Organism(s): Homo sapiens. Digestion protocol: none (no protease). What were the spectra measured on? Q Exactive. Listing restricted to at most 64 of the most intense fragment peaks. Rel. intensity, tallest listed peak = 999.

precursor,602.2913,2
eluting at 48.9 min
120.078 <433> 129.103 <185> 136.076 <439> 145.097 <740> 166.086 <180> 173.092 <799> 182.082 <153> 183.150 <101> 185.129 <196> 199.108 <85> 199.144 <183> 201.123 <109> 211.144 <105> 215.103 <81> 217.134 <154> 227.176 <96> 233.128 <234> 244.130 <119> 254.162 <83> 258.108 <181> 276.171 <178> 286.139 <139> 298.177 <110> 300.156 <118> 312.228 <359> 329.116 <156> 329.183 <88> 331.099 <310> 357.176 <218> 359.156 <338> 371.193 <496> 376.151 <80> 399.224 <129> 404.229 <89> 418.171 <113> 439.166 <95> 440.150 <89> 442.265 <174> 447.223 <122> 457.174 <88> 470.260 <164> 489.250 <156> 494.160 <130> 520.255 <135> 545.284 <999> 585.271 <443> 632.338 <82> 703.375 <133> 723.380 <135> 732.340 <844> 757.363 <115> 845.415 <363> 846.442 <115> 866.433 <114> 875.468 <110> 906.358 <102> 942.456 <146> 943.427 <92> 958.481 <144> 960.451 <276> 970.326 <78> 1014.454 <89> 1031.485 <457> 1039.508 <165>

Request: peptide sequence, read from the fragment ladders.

The precursor appears at m/z 602.2913 with charge 2+; its neutral mass is 1202.568 Da.

y series, read from the C-terminus, beginning at water plus a proton (19.018):
y2 329.116: +310.098 = a gap consistent with M(+15.99) + Y
y3 457.174: +128.058 = Q
y4 585.271: +128.097 = K
y5 732.340: +147.069 = F
y6 845.415: +113.075 = L/I
y7 960.451: +115.036 = D
y8 1031.485: +71.034 = A
Last y ion to whole peptide (MH+): 172.09 = a gap consistent with A + T

b series read N-terminus first; origin at a proton (1.007):
b2 173.092: +172.085 = a gap consistent with A + T
b3 244.130: +71.038 = A
b4 359.156: +115.026 = D
b? 875.468: +516.312 = a gap (residues unknown)
From the last b ion to the whole peptide (MH+ - H2O): 310.10 = a gap consistent with M(+15.99) + Y

Sequence with mass gaps: [172.085 Da]ADLFKQ[310.098 Da]. Leu and Ile weigh the same, so both are written L.

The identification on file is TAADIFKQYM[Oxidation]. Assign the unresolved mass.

172.085: TA, 172.085 by calculation
310.098: YM[Oxidation], 310.099 by calculation
Calculated mass 1202.564 Da; observed 1202.568 Da.

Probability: 0.99
Interpreted peaks: 120.078 -> immonium F, 136.076 -> immonium Y, 145.097 -> a2, 173.092 -> b2, 244.130 -> b3, 258.108 -> int. AAD, 276.171 -> int. FK, 300.156 -> int. ADI, 329.116 -> y2, 359.156 -> b4, 371.193 -> int. AADI, 404.229 -> int. FKQ, 439.166 -> y3-H2O, 440.150 -> y3-NH3, 447.223 -> int. ADIF, 457.174 -> y3, 585.271 -> y4, 732.340 -> y5, 845.415 -> y6, 875.468 -> b8, 943.427 -> y7-NH3, 960.451 -> y7, 1014.454 -> y8-NH3, 1031.485 -> y8